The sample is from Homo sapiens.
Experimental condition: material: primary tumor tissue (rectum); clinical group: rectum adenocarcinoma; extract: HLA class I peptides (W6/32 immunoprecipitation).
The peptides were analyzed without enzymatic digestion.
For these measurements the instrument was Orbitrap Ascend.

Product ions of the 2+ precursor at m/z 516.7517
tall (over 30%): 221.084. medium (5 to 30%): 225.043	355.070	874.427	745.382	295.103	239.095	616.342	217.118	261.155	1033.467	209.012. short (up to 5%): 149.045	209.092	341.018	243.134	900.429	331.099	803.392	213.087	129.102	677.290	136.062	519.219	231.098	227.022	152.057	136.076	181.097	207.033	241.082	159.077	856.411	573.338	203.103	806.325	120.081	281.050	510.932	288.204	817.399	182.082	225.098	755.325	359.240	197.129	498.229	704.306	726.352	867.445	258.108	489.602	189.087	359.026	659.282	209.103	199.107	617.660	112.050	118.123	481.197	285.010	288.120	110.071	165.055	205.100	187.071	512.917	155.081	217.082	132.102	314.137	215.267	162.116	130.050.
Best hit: SAEEEQARL (strong, 90%)
Elemental formula: C41H69N13O18; Monoisotopic mass: 1031.4884 Da; Mass error: +0.5 ppm; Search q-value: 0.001; Stretches of unproven order: S1-A2, E5-Q6
Annotation:
ion	m/z
y1	132.102
b2	159.077
b3	288.120
y2	288.204
y3	359.240
y5	616.342
y6	745.382
y7-H2O	856.411
y7	874.427